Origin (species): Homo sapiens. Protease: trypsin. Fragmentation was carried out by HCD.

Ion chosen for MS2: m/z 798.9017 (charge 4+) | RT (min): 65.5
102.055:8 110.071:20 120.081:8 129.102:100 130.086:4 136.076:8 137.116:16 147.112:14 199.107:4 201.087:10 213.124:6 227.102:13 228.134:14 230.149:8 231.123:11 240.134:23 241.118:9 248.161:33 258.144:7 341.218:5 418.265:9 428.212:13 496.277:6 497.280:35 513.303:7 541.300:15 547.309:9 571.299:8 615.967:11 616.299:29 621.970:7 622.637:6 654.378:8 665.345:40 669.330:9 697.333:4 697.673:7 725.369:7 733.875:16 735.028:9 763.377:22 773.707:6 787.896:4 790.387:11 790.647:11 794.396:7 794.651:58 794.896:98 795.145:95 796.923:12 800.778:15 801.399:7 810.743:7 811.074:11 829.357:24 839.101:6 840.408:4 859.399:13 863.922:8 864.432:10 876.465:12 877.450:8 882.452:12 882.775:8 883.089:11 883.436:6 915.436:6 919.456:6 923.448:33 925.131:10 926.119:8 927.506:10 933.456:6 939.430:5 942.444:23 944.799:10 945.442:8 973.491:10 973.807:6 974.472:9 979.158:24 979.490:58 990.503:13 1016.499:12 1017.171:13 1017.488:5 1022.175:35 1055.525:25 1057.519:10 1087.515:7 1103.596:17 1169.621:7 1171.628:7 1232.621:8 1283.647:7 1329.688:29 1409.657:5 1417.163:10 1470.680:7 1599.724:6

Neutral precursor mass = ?
3191.578 Da, the result of (m/z minus 1.00728) times 4.

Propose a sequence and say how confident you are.
- KEYEEIMRDYIQKHPELNISEEGITK - 99%

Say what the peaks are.
129.10 y1-H2O, 794.90 precursor-NH3++++ 13C, 795.15 precursor-NH3++++ 13C2, 794.65 precursor-NH3++++, 979.49 y24+++ 13C, 665.35 y12++, 1022.18 y25+++, 923.45 b14-H2O++, 248.16 y2, 1329.69 y12, 979.16 y24+++, 240.13 b2-H2O, 763.38 y7, 110.07 immonium H, 1103.60 y10, 733.88 y13++, 147.11 y1, 990.50 y9, 876.47 y8, 811.07 b19+++ 13C, 973.49 y9-NH3, 944.80 b23+++, 418.27 y4, 547.31 y5, 241.12 b2-NH3, 735.03 b17+++, 863.92 b13++, 102.06 immonium E, 1232.62 y11, 136.08 immonium Y, 882.78 b21+++, 230.15 a2, 621.97 b14+++, 1470.68 b11, 697.67 b16+++ 13C, 258.14 b2, 794.40 precursor-H2O++++, 810.74 b19+++, 725.37 y13-NH3++, 341.22 LNI internal, 130.09 y1-NH3, 697.33 b16+++

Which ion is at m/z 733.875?
m/z: 733.875 | Ion: y13++ | Description: the last 13 residues (HPELNISEEGITK), charge 2+

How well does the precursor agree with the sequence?
Calculated m/z: 798.9025; error: -1.0 ppm.

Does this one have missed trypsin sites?
The peptide has 3, after K1, R8 and K13.